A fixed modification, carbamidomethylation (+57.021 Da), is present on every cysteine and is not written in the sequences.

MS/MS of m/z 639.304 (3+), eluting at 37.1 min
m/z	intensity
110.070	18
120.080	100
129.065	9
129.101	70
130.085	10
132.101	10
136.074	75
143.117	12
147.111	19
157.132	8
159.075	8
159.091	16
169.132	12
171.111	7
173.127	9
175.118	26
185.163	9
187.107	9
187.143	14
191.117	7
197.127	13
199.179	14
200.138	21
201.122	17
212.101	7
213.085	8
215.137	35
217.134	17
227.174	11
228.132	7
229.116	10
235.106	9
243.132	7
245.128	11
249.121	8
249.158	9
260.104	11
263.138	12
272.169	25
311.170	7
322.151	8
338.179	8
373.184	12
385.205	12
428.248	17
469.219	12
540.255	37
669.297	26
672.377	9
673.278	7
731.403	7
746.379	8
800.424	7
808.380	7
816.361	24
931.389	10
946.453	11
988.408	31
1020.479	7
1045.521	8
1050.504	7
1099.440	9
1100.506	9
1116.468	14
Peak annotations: 175.12 y1; 338.18 y2; 469.22 y3; 540.26 y4; 669.30 y5; 816.36 y6; 931.39 y7; 988.41 y8; 1116.47 y9; 200.14 b2; 428.25 b4; 800.42 b7; 1099.44 y9-NH3; 201.12 int VE-CO; 217.13 int PF-CO; 229.12 int VE; 245.13 int PF; 373.18 int PFQ; 120.08 imm. F; 136.07 imm. Y
Proposed peptide: AKVEPFQQGDFEAMYR
Conf.: confident
Elemental formula: C86H126N22O26S; Theoretical neutral mass: 1914.8934 Da; Explained intensity: 48%; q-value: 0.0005; Measured neutral mass: 1914.890 Da; Peptide ends: one end was not made by the enzyme; Residues the ladder does not order: A1-K2, V3-E4, P5-Q7

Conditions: Sample conditions: organism: human gut metagenome; material: feces (ex vivo cultured gut microbiota). Proteins were proteolysed with trypsin. Peptides were fragmented with HCD and the spectra were recorded on Orbitrap Exploris 480.